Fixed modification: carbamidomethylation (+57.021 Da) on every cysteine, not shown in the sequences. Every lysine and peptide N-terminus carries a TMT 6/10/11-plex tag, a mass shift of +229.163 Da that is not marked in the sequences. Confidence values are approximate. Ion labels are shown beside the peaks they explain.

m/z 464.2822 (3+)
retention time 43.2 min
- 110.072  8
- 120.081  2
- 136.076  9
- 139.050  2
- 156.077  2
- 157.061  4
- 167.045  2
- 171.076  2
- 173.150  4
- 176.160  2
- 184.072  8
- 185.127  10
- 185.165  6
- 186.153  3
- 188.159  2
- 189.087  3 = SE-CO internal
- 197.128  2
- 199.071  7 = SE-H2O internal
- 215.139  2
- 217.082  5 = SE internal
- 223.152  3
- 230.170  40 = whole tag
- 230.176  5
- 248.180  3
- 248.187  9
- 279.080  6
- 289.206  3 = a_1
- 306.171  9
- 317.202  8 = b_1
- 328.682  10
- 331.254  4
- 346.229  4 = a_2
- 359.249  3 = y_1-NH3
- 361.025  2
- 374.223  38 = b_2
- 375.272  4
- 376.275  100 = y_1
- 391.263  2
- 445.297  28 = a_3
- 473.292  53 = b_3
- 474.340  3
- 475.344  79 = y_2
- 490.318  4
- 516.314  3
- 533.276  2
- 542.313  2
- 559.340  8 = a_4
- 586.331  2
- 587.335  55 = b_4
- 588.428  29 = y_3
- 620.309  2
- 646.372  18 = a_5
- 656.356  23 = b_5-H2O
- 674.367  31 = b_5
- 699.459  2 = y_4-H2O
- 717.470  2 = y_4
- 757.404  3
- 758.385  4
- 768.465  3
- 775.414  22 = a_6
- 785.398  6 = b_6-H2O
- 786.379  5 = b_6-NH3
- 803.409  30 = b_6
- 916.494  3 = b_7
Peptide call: SGVNSELVK (0.99)
Chemical formula: C55[13C]8H109N13[15N]2O19
Precursor error: +1.0 ppm
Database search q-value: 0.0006
Protein's organism: Homo sapiens
Neutral mass: 1389.825 Da
Residues the ladder does not order: none

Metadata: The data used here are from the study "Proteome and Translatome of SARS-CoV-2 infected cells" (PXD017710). The sample comes from Homo sapiens. Digestion was done with trypsin. Spectra were acquired by HCD fragmentation; the instrument was Q Exactive HF.